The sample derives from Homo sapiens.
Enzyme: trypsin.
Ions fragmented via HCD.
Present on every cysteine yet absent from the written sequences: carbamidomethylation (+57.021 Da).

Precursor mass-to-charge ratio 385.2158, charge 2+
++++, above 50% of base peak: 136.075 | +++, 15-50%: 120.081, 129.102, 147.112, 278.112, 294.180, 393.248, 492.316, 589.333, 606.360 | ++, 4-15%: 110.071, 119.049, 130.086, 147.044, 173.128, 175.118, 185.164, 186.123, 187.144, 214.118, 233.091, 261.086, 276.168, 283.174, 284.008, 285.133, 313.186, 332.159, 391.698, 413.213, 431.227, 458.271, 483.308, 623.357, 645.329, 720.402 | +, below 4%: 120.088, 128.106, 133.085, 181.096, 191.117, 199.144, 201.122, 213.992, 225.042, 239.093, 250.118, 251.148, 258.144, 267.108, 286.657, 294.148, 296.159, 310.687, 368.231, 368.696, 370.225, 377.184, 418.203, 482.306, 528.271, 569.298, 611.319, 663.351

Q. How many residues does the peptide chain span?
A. 6 residues.

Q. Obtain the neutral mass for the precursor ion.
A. Subtract 1.00728 from the m/z and multiply the result by 2: 768.417 Da.

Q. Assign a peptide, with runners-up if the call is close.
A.
- YNVVFK | 0.99

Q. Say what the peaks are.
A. 120.081 = imm(F); 129.102 = y1-H2O; 130.086 = y1-NH3; 136.075 = imm(Y); 147.112 = y1; 186.123 = internal NV-CO; 199.144 = internal VV; 214.118 = internal NV; 250.118 = a2; 261.086 = b2-NH3; 276.168 = y2-H2O; 278.112 = b2; 294.180 = y2; 313.186 = internal NVV; 377.184 = b3; 393.248 = y3; 492.316 = y4; 589.333 = y5-NH3; 606.360 = y5

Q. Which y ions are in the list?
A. y1, y2, y3, y4 and y5.

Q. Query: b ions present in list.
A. b2 and b3.